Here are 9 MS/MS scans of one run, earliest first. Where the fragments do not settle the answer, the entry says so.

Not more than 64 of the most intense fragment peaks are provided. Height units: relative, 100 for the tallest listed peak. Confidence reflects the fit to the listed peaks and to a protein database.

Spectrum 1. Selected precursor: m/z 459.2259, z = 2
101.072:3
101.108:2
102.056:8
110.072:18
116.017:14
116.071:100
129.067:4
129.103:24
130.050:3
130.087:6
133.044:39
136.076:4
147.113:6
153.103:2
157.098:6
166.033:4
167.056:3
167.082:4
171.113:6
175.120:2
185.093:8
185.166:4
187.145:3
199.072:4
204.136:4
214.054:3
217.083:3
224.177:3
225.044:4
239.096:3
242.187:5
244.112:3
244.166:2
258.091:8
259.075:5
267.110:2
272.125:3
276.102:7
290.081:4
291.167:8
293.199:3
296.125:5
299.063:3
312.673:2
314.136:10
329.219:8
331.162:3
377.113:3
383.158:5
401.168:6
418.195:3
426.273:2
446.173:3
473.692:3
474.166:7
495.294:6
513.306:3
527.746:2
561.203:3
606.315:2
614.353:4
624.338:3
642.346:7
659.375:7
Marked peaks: 116.07 is y1 | 276.10 is y2 | 242.19 is b2 | 329.22 is b3 | 426.27 is b4 | 513.31 is b5 | 642.35 is b6 | 258.09 is y2-H2O | 474.17 is y4-H2O | 224.18 is b2-H2O | 495.29 is b5-H2O | 624.34 is b6-H2O | 312.67 is b6-H2O^2 | 101.11 is a1 | 614.35 is a6 | 272.13 is int. SPS | 296.13 is int. PSE-H2O | 314.14 is int. PSE | 377.11 is int. SEC(cam) | 401.17 is int. SPSE | 102.06 is Imm-E | 133.04 is Imm-C(cam)
Putative peptide: KLSPSEC(cam)P - 99%
Measured neutral mass: 916.437 Da

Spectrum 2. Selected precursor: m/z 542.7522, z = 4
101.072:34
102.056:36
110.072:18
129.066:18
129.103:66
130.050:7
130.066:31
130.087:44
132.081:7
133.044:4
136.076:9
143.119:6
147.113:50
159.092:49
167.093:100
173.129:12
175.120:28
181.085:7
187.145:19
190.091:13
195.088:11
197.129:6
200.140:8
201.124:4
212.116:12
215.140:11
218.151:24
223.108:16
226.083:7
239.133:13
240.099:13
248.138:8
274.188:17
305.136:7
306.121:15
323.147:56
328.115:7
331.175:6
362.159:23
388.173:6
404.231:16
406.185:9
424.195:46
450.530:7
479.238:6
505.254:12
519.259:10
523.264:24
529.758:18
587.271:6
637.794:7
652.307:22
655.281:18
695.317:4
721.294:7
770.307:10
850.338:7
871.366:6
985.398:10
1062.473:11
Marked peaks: 147.11 is y1 | 218.15 is y2 | 404.23 is y3 | 519.26 is y4 | 529.76 is y9^2 | 587.27 is y10^2 | 637.79 is y11^2 | 195.09 is b1 | 323.15 is b2 | 424.20 is b3 | 523.26 is b4 | 652.31 is b5 | 129.10 is y1-H2O | 130.09 is y1-NH3 | 200.14 is y2-H2O | 201.12 is y2-NH3 | 305.14 is b2-H2O | 306.12 is b2-NH3 | 406.19 is b3-H2O | 505.25 is b4-H2O | 167.09 is a1 | 328.12 is int. PDD | 101.07 is Imm-Q | 102.06 is Imm-E | 110.07 is Imm-H | 159.09 is Imm-W
Putative peptide: (cam)-HQTVEQNTDGRNPDDWAK - 75%; or H(cam)QTVEQNTDGRNPDDWAK - 10%
These differ only in where the modification sits.
Measured neutral mass: 2166.980 Da

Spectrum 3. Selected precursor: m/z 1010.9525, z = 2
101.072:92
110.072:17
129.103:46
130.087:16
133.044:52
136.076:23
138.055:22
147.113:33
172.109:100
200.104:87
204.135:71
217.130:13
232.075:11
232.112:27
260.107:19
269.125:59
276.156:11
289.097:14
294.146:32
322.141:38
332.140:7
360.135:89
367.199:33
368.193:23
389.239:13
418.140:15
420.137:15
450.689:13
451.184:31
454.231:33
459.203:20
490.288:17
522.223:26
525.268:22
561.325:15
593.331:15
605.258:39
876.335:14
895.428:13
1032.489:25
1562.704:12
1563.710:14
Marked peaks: 147.11 is y1 | 204.14 is y2 | 367.20 is y3 | 454.23 is y4 | 525.27 is y5 | 895.43 is y8 | 1032.49 is y9 | 1562.70 is y13 | 200.10 is b2 | 360.14 is b3 | 459.20 is b4 | 876.34 is b7 | 129.10 is y1-H2O | 130.09 is y1-NH3 | 101.07 is a1 | 172.11 is a2 | 332.14 is a3 | 232.08 is int. AC(cam) | 232.11 is int. C(cam)V-CO | 260.11 is int. C(cam)V | 289.10 is int. C(cam)Q | 322.14 is int. ASY | 418.14 is int. C(cam)QE | 420.14 is int. C(cam)VC(cam) | 110.07 is Imm-H | 133.04 is Imm-C(cam) | 136.08 is Imm-Y | 1563.71 is y13+i
Putative peptide: (cam)-AAC(cam)VC(cam)QELHNQQASYGK - 75%
Measured neutral mass: 2019.890 Da

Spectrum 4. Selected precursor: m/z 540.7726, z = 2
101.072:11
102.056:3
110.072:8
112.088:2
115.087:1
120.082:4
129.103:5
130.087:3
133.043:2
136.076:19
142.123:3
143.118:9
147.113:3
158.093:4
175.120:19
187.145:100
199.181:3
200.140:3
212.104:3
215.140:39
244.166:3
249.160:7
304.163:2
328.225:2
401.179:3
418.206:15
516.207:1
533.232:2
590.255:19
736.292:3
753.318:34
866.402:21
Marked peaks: 175.12 is y1 | 304.16 is y2 | 418.21 is y3 | 533.23 is y4 | 590.26 is y5 | 753.32 is y6 | 866.40 is y7 | 215.14 is b2 | 328.23 is b3 | 158.09 is y1-NH3 | 401.18 is y3-NH3 | 516.21 is y4-NH3 | 736.29 is y6-NH3 | 187.15 is a2 | 102.06 is Imm-E | 112.09 is Imm-R-NH3 | 136.08 is Imm-Y
Putative peptide: TLIYGDNER - 75%
Measured neutral mass: 1079.531 Da

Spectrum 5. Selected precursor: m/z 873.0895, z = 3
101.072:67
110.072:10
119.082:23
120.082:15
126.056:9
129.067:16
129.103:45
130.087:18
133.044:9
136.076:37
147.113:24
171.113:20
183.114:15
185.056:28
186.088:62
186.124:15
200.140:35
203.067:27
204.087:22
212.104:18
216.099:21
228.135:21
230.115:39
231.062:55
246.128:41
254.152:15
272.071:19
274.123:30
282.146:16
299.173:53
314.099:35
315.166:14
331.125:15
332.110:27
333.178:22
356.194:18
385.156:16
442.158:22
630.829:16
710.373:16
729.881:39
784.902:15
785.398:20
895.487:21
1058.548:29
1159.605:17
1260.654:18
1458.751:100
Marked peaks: 147.11 is y1 | 333.18 is y3 | 710.37 is y6 | 895.49 is y7 | 1058.55 is y8 | 1159.61 is y9 | 1260.65 is y10 | 630.83 is y10^2 | 1458.75 is y12 | 729.88 is y12^2 | 231.06 is b2 | 332.11 is b3 | 129.10 is y1-H2O | 130.09 is y1-NH3 | 315.17 is y3-H2O | 784.90 is y13-H2O^2 | 785.40 is y13-NH3^2 | 314.10 is b3-H2O | 442.16 is b4-H2O | 203.07 is a2 | 171.11 is int. LG | 186.09 is int. AN | 200.14 is int. NL-CO | 212.10 is int. TQ-H2O | 228.14 is int. NL | 230.12 is int. TQ | 246.13 is int. C(cam)L-CO | 274.12 is int. C(cam)L | 299.17 is int. LAN | 356.19 is int. NLQ | 101.07 is Imm-Q | 133.04 is Imm-C(cam) | 136.08 is Imm-Y
Putative peptide: DDTQC(cam)LANLQPTTTYK(cam)TYLGEK - 40%
Measured neutral mass: 2616.247 Da

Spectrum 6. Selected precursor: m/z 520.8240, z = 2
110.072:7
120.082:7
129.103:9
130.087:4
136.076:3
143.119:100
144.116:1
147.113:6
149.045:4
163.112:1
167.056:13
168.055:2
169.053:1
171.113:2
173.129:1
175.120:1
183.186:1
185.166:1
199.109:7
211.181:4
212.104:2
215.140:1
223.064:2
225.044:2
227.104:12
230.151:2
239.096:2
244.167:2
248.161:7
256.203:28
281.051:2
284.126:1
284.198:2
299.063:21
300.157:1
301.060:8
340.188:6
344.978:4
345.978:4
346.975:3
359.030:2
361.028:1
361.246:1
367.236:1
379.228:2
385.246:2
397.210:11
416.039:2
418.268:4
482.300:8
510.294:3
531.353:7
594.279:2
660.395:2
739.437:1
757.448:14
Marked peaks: 147.11 is y1 | 248.16 is y2 | 361.25 is y3 | 418.27 is y4 | 531.35 is y5 | 660.40 is y6 | 757.45 is y7 | 379.23 is y7^2 | 171.11 is b1 | 284.20 is b2 | 510.29 is b4 | 129.10 is y1-H2O | 130.09 is y1-NH3 | 230.15 is y2-H2O | 739.44 is y7-H2O | 143.12 is a1 | 256.20 is a2 | 482.30 is a4 | 199.11 is int. PE-CO | 215.14 is int. IT | 227.10 is int. PE | 300.16 is int. ELG | 340.19 is int. LPE | 385.25 is int. LGIT | 397.21 is int. PELG
Putative peptide: (cam)-ILPELGITK - 90%
Measured neutral mass: 1039.633 Da

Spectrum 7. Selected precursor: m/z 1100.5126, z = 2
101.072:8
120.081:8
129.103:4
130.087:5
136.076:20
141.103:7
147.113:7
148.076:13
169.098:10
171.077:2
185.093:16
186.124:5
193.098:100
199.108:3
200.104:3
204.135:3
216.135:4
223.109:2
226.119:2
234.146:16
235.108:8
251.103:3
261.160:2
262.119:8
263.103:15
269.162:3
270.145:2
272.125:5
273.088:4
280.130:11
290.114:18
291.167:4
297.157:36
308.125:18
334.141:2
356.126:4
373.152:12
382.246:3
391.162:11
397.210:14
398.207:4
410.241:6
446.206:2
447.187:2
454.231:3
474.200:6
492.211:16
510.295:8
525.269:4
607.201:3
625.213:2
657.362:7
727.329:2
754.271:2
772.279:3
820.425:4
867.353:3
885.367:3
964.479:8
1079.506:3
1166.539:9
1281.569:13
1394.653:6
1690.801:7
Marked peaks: 147.11 is y1 | 234.15 is y2 | 397.21 is y3 | 510.30 is y4 | 657.36 is y5 | 820.43 is y6 | 964.48 is y8 | 1079.51 is y9 | 1166.54 is y10 | 1281.57 is y11 | 1394.65 is y12 | 1690.80 is y15 | 308.13 is b2 | 129.10 is y1-H2O | 130.09 is y1-NH3 | 216.14 is y2-H2O | 290.11 is b2-H2O | 391.16 is b3-H2O | 492.21 is b4-H2O | 193.10 is a1 | 280.13 is a2 | 141.10 is int. PA-CO | 169.10 is int. PA | 199.11 is int. TP | 200.10 is int. AQ | 223.11 is int. SY-CO | 251.10 is int. SY | 261.16 is int. FL | 270.15 is int. TPA | 297.16 is int. PAQ | 398.21 is int. TPAQ | 410.24 is int. PAQL | 525.27 is int. PAQLD | 101.07 is Imm-Q | 120.08 is Imm-F | 136.08 is Imm-Y
Putative peptide: (cam)-YSTTPAQLDSDGSYFLYSK - 70%
Measured neutral mass: 2199.011 Da

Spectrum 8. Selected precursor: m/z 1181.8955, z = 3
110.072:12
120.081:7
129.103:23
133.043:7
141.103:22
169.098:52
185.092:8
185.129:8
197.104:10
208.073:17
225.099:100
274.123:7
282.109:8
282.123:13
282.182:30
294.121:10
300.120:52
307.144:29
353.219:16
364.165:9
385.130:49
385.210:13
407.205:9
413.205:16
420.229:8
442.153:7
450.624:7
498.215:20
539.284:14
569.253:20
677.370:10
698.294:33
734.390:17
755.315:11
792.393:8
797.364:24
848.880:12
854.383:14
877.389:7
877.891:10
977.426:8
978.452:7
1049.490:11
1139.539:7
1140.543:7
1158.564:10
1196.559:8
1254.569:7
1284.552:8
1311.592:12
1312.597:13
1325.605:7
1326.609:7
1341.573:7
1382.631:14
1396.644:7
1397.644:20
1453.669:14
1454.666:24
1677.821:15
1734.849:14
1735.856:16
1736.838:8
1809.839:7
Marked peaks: 307.14 is y2 | 420.23 is y3 | 677.37 is y5 | 792.39 is y6 | 978.45 is y7 | 1049.49 is y8 | 1196.56 is y9 | 1311.59 is y10 | 1382.63 is y11 | 1453.67 is y12 | 1734.85 is y15 | 225.10 is b2 | 385.13 is b3 | 498.22 is b4 | 569.25 is b5 | 698.29 is b6 | 797.36 is b7 | 1284.55 is b11 | 1397.64 is b12 | 848.88 is b15^2 | 1809.84 is b16 | 129.10 is y1-H2O | 197.10 is a2 | 141.10 is int. PA-CO | 169.10 is int. PA | 185.09 is int. PS | 185.13 is int. IA | 274.12 is int. C(cam)I | 282.11 is int. PSD-H2O | 282.18 is int. LPA | 300.12 is int. PSD | 353.22 is int. PALA | 413.21 is int. DLPS | 539.28 is int. PALAAD | 110.07 is Imm-H | 120.08 is Imm-F | 133.04 is Imm-C(cam) | 1312.60 is y10+i | 1454.67 is y12+i | 1735.86 is y15+i
Putative peptide: SHC(cam)IAEVKEDDLPSDLPALAADFAE(cam)DKEIC(cam)K - 70%; or SHC(cam)IAEVKEDDLPSDLPALAADFAEDK(cam)EIC(cam)K - 10%; or SHC(cam)IAEVKEDDLPSDLPALAADFAEDKE(cam)IC(cam)K - 5%
These differ only in where the modification sits.
Measured neutral mass: 3542.665 Da

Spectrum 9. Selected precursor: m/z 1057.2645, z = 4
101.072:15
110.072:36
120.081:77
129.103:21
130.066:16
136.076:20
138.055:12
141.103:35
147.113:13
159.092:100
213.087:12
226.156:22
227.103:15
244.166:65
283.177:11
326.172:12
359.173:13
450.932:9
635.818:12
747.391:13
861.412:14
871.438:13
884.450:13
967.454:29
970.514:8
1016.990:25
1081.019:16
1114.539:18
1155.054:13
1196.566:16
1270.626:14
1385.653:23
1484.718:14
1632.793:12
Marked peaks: 147.11 is y1 | 244.17 is y2 | 747.39 is y7 | 884.45 is y8 | 1114.54 is y10 | 1270.63 is y12 | 635.82 is y12^2 | 1385.65 is y13 | 1484.72 is y14 | 283.18 is b2 | 871.44 is b7 | 970.51 is b8 | 861.41 is b15^2 | 967.45 is b17^2 | 1016.99 is b18^2 | 1081.02 is b19^2 | 129.10 is y1-H2O | 226.16 is y2-H2O | 213.09 is int. DP | 227.10 is int. PE | 326.17 is int. PEV | 359.17 is int. C(cam)VV | 101.07 is Imm-Q | 110.07 is Imm-H | 120.08 is Imm-F | 159.09 is Imm-W
Putative peptide: (cam)-KPEVTC(cam)VVVDLGHDDPDVQFTWFVDGVETHTATTEPK - 35%
Measured neutral mass: 4225.029 Da

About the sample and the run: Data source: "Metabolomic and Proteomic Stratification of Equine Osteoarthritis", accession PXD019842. The specimen is from Equus caballus. Experimental condition: material: synovial fluid; extract: native (no depletion). Proteins were cut into peptides with trypsin. The measurements were made on Q Exactive.